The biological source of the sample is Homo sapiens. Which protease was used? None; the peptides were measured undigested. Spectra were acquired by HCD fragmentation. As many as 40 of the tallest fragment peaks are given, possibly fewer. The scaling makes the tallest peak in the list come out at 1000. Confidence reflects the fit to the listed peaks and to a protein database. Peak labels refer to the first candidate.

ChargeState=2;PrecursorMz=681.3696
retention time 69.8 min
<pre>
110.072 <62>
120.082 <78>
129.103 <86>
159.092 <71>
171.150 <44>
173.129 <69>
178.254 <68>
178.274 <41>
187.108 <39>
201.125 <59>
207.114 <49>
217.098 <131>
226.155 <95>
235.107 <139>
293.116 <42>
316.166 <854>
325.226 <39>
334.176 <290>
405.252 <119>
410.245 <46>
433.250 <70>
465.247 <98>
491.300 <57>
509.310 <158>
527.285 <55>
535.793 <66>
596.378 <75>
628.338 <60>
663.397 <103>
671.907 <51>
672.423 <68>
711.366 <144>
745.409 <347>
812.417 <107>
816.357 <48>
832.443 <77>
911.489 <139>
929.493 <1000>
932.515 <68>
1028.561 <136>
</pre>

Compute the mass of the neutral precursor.
1360.725 Da; that is (m/z − 1.00728) times 2.

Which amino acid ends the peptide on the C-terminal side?
Valine, V.

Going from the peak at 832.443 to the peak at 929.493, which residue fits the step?
Delta = 97.050; match: proline (P) (residue mass 97.053).

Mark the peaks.
- 745.409: y7
- 832.443: y8 +S
- 929.493: y9 +P
- 465.247: y9^2
- 235.107: b2 +FS
- 334.176: b3 +V
- 433.250: b4 +V
- 1028.561: b10
- 201.125: y2-H2O
- 911.489: y9-H2O
- 217.098: b2-H2O
- 316.166: b3-H2O
- 207.114: a2
- 405.252: a4
- 187.108: internal SV
- 226.155: internal PK
- 325.226: internal PKV
- 509.310: internal PSPKV
- 527.285: internal PKVSD
- 120.082: imm F

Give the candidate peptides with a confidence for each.
  FSVVPSPKVSDTV	almost certain, 99%

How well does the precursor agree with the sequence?
The m/z calculates to 681.3692, so the error is +0.6 ppm.